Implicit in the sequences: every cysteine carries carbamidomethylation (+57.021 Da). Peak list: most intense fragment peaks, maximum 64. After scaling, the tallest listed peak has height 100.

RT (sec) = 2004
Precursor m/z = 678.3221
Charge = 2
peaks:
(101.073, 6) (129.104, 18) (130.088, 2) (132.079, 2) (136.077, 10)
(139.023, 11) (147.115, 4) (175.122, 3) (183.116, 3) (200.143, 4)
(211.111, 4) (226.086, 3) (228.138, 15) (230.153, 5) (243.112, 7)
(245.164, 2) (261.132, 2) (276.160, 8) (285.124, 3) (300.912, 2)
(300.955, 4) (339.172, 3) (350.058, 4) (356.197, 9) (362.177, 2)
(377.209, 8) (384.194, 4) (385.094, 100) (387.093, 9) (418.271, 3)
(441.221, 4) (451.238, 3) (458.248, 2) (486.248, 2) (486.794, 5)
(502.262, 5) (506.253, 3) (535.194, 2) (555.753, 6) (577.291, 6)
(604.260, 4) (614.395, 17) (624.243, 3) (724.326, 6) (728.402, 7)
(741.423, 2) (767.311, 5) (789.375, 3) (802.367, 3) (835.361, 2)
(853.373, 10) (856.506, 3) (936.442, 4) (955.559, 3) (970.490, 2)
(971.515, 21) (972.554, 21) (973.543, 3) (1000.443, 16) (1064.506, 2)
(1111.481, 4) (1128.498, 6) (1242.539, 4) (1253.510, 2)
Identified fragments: y_2 +KE 276.160, y_3 +T 377.209, y_4 +E 506.253, y_5 +A 577.291, y_6 +M[Oxidation] 724.326, y_7 +E 853.373, y_8 +F 1000.443, y_9 +Q 1128.498, y_10 +N 1242.539, b_2 +IN 228.138, b_3 +Q 356.197, y_7-CH4SO 789.375, y_7-H2O 835.361, y_8-CH4SO 936.442, y_9-CH4SO 1064.506, y_9-NH3 1111.481, y_9-H2O++ 555.753, b_2-NH3 211.111, b_3-NH3 339.172, a_2 200.143, imm Q 101.073
Interpretation: INQFEM[Oxidation]AETKE
ID confidence: 99%
PTMs: oxidation on M6
Formula: C57H90N14O22S
Monoisotopic mass: 1354.6075 Da
Bond coverage: 9 of 10
Organism: Carnobacterium maltaromaticum
Measured neutral mass: 1354.630 Da
Order taken from the database: K10-E11

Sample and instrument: Digestion was done with trypsin. Fragmentation: HCD; instrument: Q Exactive HF-X.